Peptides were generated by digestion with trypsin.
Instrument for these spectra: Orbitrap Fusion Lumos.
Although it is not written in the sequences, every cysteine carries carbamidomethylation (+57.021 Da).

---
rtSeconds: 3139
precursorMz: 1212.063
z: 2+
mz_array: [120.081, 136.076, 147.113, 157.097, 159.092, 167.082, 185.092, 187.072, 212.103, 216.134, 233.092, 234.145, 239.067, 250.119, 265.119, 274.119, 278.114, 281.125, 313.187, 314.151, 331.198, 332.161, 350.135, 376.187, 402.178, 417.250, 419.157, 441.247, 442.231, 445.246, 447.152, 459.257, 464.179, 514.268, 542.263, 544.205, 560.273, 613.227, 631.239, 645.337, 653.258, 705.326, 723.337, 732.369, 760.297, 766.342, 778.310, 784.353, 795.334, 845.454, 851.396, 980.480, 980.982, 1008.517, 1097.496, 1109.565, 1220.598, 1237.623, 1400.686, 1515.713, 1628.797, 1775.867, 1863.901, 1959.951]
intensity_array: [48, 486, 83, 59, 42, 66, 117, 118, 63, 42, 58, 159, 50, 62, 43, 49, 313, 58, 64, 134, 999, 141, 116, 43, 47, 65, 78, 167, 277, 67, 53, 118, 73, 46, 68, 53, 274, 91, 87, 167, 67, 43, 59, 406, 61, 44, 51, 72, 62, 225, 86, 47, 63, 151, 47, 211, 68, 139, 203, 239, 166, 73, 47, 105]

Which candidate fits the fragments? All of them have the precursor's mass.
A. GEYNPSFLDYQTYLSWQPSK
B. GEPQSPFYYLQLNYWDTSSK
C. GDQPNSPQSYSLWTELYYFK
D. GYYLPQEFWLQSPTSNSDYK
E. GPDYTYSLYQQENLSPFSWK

A

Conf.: confident
Marked peaks:
147.113 y1
234.145 y2
331.198 y3
459.257 y4
645.337 y5
732.369 y6
845.454 y7
1008.517 y8
1109.565 y9
1237.623 y10
1400.686 y11
1515.713 y12
1628.797 y13
1775.867 y14
1959.951 y16
980.480 y16 2+
187.072 b2
350.135 b3
464.179 b4
795.334 b7
216.134 y2-H2O
313.187 y3-H2O
441.247 y4-H2O
442.231 y4-NH3
1220.598 y10-NH3
447.152 b4-NH3
544.205 b5-NH3
631.239 b6-NH3
778.310 b7-NH3
157.097 internal-PS-CO
167.082 internal-PS-H2O
185.092 internal-PS
212.103 internal-NP
250.119 internal-YN-CO
265.119 internal-TY
274.119 internal-SW
278.114 internal-YN
314.151 internal-PSF-H2O
332.161 internal-PSF
376.187 internal-FLD
402.178 internal-SWQ
445.246 internal-PSFL
560.273 internal-PSFLD
723.337 internal-PSFLDY
120.081 imm(F)
136.076 imm(Y)
159.092 imm(W)
980.982 y16 2+ iso1